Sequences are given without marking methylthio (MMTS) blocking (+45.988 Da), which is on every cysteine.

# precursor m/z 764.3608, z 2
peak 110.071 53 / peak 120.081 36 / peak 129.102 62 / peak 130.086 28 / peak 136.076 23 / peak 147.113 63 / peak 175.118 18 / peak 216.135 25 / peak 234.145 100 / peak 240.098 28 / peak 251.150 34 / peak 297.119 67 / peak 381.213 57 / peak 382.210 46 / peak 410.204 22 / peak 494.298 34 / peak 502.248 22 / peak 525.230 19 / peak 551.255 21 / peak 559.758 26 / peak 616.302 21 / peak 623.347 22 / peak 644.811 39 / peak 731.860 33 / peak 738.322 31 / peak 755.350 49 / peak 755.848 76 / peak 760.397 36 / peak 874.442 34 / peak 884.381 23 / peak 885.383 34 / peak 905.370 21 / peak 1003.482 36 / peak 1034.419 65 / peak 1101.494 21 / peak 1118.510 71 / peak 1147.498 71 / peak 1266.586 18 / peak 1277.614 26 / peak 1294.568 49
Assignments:
- 147.11: y1 +K
- 234.15: y2 +S
- 381.21: y3 +F
- 494.30: y4 +L
- 760.40: y6 +HE
- 874.44: y7 +N
- 1003.48: y8 +E
- 502.25: y8 2+
- 1118.51: y9 +D
- 559.76: y9 2+
- 616.30: y10 2+ +L
- 644.81: y11 2+ +G
- 240.10: b2 +(pyro)-QQ
- 297.12: b3 +G
- 410.20: b4 +L
- 525.23: b5 +D
- 905.37: b8 +ENH
- 1034.42: b9 +E
- 1147.50: b10 +L
- 1294.57: b11 +F
- 129.10: y1-H2O
- 130.09: y1-NH3
- 216.14: y2-H2O
- 1101.49: y9-NH3
- 382.21: a4
- 755.35: precursor-H2O 2+
- 755.85: precursor-NH3 2+
- 110.07: immonium H
- 120.08: immonium F
Peptide: (pyro)-QQGLDENHELFSK
Estimated confidence: very strong, 99%
Elemental formula: C66H98N18O24
Calculated monoisotopic mass: 1526.7001 Da
Backbone bonds with an ion: 11 of 12
Organism: Rattus norvegicus
Order not shown by the fragments: Q1-Q2

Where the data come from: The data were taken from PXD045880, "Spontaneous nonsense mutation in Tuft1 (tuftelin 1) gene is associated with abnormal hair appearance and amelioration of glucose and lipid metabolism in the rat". Biological source: Rattus norvegicus. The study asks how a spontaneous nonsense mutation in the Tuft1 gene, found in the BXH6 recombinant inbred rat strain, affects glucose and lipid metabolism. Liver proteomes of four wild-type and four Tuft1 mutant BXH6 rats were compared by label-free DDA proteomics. Conditions of this sample: strain: BXH6 recombinant inbred; material: liver; genotype: wild type. Proteins were subjected to digestion with trypsin. Instrument: Orbitrap Exploris 480, HCD.